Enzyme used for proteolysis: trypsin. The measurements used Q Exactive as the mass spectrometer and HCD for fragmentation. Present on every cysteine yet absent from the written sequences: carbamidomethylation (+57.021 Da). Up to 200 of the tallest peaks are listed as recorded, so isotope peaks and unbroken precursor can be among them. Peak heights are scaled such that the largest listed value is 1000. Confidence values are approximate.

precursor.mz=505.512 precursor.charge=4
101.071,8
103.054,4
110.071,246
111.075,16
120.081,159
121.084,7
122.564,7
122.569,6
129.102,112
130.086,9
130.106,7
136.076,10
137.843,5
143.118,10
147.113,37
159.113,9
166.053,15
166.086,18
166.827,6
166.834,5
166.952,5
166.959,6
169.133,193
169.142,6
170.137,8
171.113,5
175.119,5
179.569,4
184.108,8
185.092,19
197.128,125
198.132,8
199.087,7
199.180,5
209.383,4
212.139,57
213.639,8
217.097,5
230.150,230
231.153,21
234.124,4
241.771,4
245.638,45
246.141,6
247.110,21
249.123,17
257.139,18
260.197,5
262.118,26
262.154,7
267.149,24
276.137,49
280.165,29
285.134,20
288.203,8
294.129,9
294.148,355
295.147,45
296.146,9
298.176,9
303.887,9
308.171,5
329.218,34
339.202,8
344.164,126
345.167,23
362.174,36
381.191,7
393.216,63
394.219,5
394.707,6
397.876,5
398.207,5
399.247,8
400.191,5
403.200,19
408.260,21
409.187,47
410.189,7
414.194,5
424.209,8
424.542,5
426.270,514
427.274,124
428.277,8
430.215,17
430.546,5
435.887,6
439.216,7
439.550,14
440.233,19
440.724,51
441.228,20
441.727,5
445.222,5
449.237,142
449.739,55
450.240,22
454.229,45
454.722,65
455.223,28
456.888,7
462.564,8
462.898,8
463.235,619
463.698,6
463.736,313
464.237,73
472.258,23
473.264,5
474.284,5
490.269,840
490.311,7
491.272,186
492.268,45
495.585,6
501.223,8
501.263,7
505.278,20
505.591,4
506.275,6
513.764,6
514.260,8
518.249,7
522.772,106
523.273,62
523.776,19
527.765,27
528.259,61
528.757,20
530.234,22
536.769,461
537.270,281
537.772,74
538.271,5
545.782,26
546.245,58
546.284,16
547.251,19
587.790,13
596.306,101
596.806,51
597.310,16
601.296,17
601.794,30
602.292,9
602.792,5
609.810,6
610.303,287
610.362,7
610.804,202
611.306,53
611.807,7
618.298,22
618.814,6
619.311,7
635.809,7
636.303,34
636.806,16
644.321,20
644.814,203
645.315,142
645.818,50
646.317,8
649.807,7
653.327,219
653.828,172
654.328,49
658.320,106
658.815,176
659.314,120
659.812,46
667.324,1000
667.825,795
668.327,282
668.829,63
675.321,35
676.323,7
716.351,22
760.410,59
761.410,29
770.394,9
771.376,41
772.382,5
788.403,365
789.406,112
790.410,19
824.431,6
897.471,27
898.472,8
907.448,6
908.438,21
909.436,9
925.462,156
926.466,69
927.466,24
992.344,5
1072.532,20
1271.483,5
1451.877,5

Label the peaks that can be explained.
147.113 y1 +K
294.148 y2 +M(+15.99)
393.216 y3 +V
490.269 y4 +P
245.638 y4²⁺
400.191 b3 +QDR
618.298 b5 +FA
675.321 b6 +G
788.403 b7 +L
394.707 b7²⁺
925.462 b8 +H
463.235 b8²⁺
1072.532 b9 +F
536.769 b9²⁺
610.303 b10²⁺ +F
667.324 b11²⁺ +N
445.222 b11³⁺
129.102 y1-H2O
130.086 y1-NH3
230.150 y2-CH4SO
276.137 y2-H2O
329.218 y3-CH4SO
426.270 y4-CH4SO
472.258 y4-H2O
213.639 y4-CH4SO²⁺
530.234 b4-NH3
770.394 b7-H2O
771.376 b7-NH3
907.448 b8-H2O
908.438 b8-NH3
454.229 b8-H2O²⁺
454.722 b8-NH3²⁺
527.765 b9-H2O²⁺
528.259 b9-NH3²⁺
601.296 b10-H2O²⁺
601.794 b10-NH3²⁺
658.320 b11-H2O²⁺
658.815 b11-NH3²⁺
101.071 a1
760.410 a7
897.471 a8
143.118 internal GL-CO
169.133 internal PV-CO
171.113 internal GL
197.128 internal PV
234.124 internal FN-CO
247.110 internal VM(+15.99)
257.139 internal HF-CO
262.118 internal FN
285.134 internal HF
308.171 internal GLH
344.164 internal PVM(+15.99)
409.187 internal FFN
546.245 internal HFFN
110.071 immonium H
120.081 immonium F
111.075 immonium H isotope
121.084 immonium F isotope
130.106 y1-H2O isotope
170.137 internal PV-CO isotope
198.132 internal PV isotope
231.153 y2-CH4SO isotope
246.141 y4²⁺ isotope
345.167 internal PVM(+15.99) isotope
394.219 y3 isotope
410.189 internal FFN isotope
427.274 y4-CH4SO isotope
428.277 y4-CH4SO 2nd isotope
455.223 b8-NH3²⁺ isotope
463.736 b8²⁺ isotope
464.237 b8²⁺ 2nd isotope
473.264 y4-H2O isotope
491.272 y4 isotope
528.757 b9-NH3²⁺ isotope
537.270 b9²⁺ isotope
537.772 b9²⁺ 2nd isotope
538.271 b9²⁺ 3rd isotope
547.251 internal HFFN isotope
602.292 b10-NH3²⁺ isotope
602.792 b10-NH3²⁺ 2nd isotope
610.804 b10²⁺ isotope
611.306 b10²⁺ 2nd isotope
611.807 b10²⁺ 3rd isotope
659.314 b11-NH3²⁺ isotope
659.812 b11-NH3²⁺ 2nd isotope
667.825 b11²⁺ isotope
668.327 b11²⁺ 2nd isotope
668.829 b11²⁺ 3rd isotope
676.323 b6 isotope
761.410 a7 isotope
772.382 b7-NH3 isotope
789.406 b7 isotope
790.410 b7 2nd isotope
898.472 a8 isotope
909.436 b8-NH3 isotope
926.466 b8 isotope
927.466 b8 2nd isotope

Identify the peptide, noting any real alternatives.
1) QDRFAGLHFFNPVPVM(+15.99)K - 99%

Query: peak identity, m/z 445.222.
It is b11³⁺ at m/z 445.222: the first 11 residues (QDRFAGLHFFN), charge 3+.

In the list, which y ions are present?
y1, y2, y3 and y4.

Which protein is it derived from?
Hydroxyacyl-coenzyme A dehydrogenase, mitochondrial (HADH, Q16836), residues 163 to 179.

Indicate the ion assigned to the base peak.
At m/z 667.324 the ion is b11²⁺, which denotes the first 11 residues (QDRFAGLHFFN), charge 2+.